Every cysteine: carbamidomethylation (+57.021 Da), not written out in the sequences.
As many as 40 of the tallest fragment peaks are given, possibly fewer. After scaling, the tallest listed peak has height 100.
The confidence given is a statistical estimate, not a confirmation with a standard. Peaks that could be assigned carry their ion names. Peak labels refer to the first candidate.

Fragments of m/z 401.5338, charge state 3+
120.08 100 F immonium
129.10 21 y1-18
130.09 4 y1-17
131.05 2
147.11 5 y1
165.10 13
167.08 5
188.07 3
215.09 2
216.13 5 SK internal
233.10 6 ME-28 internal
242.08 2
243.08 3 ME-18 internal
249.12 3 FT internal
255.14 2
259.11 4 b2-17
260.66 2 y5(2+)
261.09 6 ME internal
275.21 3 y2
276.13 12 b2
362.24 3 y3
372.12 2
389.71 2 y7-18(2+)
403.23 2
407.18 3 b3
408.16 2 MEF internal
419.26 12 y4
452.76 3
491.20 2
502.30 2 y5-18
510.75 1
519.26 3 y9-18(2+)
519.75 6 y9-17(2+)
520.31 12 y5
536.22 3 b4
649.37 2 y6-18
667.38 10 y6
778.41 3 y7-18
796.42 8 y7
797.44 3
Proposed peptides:
1. FQMEFTGSKK: secure
Chemical formula: C54H83N13O16S; Calculated mass: 1201.5801 Da; Matched intensity: 85%; Bonds covered: 8 of 9; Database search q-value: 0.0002

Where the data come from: Proteins were digested with trypsin. Measurements were performed with Q Exactive HF as the instrument.